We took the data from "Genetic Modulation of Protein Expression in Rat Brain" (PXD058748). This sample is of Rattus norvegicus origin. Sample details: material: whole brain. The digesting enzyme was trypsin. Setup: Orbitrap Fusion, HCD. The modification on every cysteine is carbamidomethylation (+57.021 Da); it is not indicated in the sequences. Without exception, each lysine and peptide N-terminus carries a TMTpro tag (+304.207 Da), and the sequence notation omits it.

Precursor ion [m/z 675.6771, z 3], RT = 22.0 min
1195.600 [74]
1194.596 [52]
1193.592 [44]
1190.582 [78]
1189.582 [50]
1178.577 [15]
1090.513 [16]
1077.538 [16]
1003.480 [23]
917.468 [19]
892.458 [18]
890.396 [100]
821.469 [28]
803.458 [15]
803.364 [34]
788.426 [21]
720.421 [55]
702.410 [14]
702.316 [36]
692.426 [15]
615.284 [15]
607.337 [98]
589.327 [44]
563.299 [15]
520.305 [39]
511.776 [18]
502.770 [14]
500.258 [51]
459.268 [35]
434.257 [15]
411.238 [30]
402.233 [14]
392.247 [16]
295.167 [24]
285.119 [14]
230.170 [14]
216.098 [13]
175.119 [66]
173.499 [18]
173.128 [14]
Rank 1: SQSLTNSLSTSDTSHR
Estimated confidence: confident
Also possible: none found
Mods: only the fixed ones
Formula: C75[13C]7H138N24[15N]2O33
Monoisotopic mass: 2024.0095 Da
Error: -0.0 ppm
Matched intensity: 53%
Bond coverage: 13 of 15
From protein: Synapsin-3 (Syn3, O70441)
Species: Rattus norvegicus
Measured neutral mass: 2024.009 Da
Fragment matches: 175.119 (y1) | 500.258 (y4) | 615.284 (y5) | 702.316 (y6) | 803.364 (y7) | 890.396 (y8) | 1003.480 (y9) | 1090.513 (y10) | 392.247 (b1) | 520.305 (b2) | 607.337 (b3) | 720.421 (b4) | 821.469 (b5) | 589.327 (b3-H2O) | 702.410 (b4-H2O) | 803.458 (b5-H2O) | 692.426 (a4) | 216.098 (internal QS)